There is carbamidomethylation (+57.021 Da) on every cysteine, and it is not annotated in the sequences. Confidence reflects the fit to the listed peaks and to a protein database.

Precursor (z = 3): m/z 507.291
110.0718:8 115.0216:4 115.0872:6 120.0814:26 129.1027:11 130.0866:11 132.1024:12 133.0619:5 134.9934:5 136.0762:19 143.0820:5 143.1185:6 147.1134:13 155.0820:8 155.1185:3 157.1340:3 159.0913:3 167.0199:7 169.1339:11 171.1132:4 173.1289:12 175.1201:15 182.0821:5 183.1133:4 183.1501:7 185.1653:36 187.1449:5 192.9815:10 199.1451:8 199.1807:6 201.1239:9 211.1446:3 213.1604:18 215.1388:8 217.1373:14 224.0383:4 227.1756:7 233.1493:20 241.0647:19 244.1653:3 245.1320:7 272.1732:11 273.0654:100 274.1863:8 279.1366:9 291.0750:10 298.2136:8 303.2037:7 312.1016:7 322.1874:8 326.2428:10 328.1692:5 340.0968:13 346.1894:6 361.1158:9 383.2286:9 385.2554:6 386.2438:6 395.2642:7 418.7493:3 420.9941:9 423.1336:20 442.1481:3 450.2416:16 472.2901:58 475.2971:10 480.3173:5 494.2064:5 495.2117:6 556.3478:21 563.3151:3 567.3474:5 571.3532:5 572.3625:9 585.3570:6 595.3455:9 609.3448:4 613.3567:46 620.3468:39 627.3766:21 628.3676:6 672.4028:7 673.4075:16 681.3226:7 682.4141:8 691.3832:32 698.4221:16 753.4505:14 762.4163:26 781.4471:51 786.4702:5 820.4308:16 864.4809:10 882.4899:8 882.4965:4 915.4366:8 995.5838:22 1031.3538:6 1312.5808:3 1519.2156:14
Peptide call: VILMTSIAAGLM(+15.99)GVK - 99%
Monoisotopic mass: 1518.8514 Da
Explained intensity: 23%
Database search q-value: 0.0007
From protein: Putative tetrahydroxynaphthalene reductase (teh, A7DWM4)
Residues whose order the peaks leave open: V1-I2, M4-I7, G13-V14
Assigned peaks: 129.1027 -> y(1)-H2O; 130.0866 -> y(1)-NH3; 147.1134 -> y(1); 185.1653 -> a(2); 213.1604 -> b(2); 303.2037 -> y(3); 326.2428 -> b(3); 346.1894 -> y(7)++; 386.2438 -> y(4)-CH4SO; 450.2416 -> y(4); 556.3478 -> y(6)-CH4SO; 563.3151 -> y(5); 620.3468 -> y(6); 691.3832 -> y(7); 698.4221 -> y(8)-CH4SO; 762.4163 -> y(8); 882.4965 -> b(9)-H2O

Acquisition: The sample was taken from Sordaria macrospora. Mycelium ground in liquid nitrogen, lysed, SDS-denatured; biotinylated proteins enriched on Strep-Tactin Sepharose, short SDS-PAGE, in-gel trypsin digest, C18 StageTips; nanoLC C18 50 cm, Q Exactive HF, HCD, label-free quantification (MaxQuant). The sample: material: mycelium; medium: Sordaria Westergaard's medium with 50 nM biotin and 40 mg/L arginine; time: 4 days growth; treatment: biotin boost 10 µM, 30 min; extract: biotin affinity purification (Strep-Tactin). The protein sample was treated with trypsin for digestion. Mass spectrometer: Q Exactive HF. Processing: isotope clusters collapsed and converted to charge 1; other peaks left as measured.